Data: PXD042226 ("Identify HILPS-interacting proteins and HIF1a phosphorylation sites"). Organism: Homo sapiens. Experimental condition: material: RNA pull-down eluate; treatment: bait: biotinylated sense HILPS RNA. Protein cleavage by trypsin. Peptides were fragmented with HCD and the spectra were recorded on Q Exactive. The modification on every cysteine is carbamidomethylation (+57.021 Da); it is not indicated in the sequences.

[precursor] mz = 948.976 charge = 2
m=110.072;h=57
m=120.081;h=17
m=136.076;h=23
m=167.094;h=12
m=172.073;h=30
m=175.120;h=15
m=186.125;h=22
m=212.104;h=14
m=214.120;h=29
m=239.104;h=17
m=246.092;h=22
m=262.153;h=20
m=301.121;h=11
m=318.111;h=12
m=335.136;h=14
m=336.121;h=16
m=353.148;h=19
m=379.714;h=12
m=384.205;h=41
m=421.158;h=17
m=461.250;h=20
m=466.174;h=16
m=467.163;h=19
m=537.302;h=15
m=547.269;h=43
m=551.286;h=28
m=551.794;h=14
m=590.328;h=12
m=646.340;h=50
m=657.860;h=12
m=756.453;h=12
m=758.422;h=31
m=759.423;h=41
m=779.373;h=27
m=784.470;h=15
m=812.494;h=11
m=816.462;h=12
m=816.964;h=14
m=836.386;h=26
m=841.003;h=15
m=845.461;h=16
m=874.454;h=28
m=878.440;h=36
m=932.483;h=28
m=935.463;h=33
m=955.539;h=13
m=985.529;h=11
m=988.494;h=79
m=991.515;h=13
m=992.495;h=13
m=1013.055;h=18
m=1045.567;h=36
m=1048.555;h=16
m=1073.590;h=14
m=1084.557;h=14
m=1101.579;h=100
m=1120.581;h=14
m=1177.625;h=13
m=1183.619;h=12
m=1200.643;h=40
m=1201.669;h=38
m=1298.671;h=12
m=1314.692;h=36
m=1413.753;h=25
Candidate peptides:
  VFHYVLDNLVNVMNGY [0.99]
Mods: none; Formula: C88H129N21O24S; Matched intensity: 54%; Bonds covered: 12 of 15; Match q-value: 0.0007; Protein match: Acetyl-CoA carboxylase 1 (ACACA, Q13085); Observed mass: 1895.937 Da; Cleavage: one end was not made by the enzyme; Order taken from the database: V1-H3, G15-Y16
Assigned peaks: 110.07: immonium H, 120.08: immonium F, 136.08: immonium Y, 172.07: int(NG), 186.13: int(VN-CO), 214.12: int(VN), 239.10: y2, 246.09: int(MN), 335.14: y3-H2O, 336.12: y3-NH3, 353.15: y3, 384.21: b3, 467.16: y4-NH3, 547.27: b4, 646.34: b5, 759.42: b6, 874.45: b7, 988.49: b8, 1073.59: a9, 1084.56: b9-NH3, 1101.58: b9, 1183.62: b10-NH3, 1200.64: b10, 1314.69: b11, 1413.75: b12